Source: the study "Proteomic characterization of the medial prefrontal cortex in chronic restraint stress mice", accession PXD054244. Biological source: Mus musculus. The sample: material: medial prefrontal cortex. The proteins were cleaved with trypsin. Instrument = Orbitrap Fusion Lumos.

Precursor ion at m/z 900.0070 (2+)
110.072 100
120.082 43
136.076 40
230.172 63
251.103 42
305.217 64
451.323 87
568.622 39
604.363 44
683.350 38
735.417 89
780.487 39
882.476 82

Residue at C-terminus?
K, lysine.

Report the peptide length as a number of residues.
Residues: 10.

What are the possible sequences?
(tmtpro)-VEAMFHTLDK(tmtpro), 99%

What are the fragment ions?
110.072,imm H
120.082,imm F
305.217,cleaved tag
451.323,y1
604.363,b3
735.417,b4
780.487,y4
882.476,b5

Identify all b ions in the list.
b3, b4 and b5.

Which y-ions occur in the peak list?
y1 and y4.